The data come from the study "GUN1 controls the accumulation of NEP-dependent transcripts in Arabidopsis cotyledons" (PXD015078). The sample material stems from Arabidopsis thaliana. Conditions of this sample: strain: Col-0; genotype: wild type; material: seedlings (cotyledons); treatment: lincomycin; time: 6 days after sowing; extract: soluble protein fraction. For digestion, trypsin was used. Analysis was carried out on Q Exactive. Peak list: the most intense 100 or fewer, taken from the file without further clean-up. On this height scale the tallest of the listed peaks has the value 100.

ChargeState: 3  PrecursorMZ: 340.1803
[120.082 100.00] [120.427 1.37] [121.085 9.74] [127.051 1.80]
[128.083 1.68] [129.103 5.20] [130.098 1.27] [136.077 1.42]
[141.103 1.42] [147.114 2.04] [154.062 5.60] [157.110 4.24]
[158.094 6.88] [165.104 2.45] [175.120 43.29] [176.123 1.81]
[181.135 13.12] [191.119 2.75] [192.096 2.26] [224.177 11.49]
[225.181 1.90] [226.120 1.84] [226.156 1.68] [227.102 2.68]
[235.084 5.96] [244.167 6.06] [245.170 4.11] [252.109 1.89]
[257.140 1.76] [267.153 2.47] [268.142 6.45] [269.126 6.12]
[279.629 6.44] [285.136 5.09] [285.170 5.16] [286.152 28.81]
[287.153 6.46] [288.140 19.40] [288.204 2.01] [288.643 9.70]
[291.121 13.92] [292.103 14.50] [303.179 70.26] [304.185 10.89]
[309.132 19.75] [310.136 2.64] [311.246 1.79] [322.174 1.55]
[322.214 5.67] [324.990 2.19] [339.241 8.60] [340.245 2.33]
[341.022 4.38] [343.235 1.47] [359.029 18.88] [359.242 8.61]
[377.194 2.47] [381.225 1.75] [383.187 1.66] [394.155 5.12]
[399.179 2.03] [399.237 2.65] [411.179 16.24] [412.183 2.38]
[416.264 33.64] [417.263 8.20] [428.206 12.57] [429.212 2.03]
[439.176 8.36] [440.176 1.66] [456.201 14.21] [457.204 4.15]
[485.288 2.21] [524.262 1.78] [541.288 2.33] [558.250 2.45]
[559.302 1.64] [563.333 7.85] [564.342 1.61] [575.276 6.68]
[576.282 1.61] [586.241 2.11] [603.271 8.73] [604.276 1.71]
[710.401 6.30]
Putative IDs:
1) GNHFFIQR - confident
Modifications: none
Mass error: +4.5 ppm
Intensity explained: 67%
Backbone bonds with an ion: 5 of 7
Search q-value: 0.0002
Observed mass: 1017.519 Da
Peak labels:
* 175.120 = y1+
* 303.179 = y2+
* 416.264 = y3+
* 563.333 = y4+
* 710.401 = y5+
* 309.132 = b3+
* 456.201 = b4+
* 603.271 = b5+
* 157.110 = y1-H2O+
* 158.094 = y1-NH3+
* 285.170 = y2-H2O+
* 286.152 = y2-NH3+
* 399.237 = y3-NH3+
* 154.062 = b2-H2O+
* 291.121 = b3-H2O+
* 292.103 = b3-NH3+
* 439.176 = b4-NH3+
* 586.241 = b5-NH3+
* 428.206 = a4+
* 575.276 = a5+
* 252.109 = int. NH
* 257.140 = int. HF-CO
* 285.136 = int. HF
* 399.179 = int. NHF
* 120.082 = F immonium
* 121.085 = F immonium isotope
* 176.123 = y1+ isotope
* 287.153 = y2-NH3+ isotope
* 304.185 = y2+ isotope
* 310.136 = b3+ isotope
* 429.212 = a4+ isotope
* 440.176 = b4-NH3+ isotope
* 457.204 = b4+ isotope
* 576.282 = a5+ isotope
* 604.276 = b5+ isotope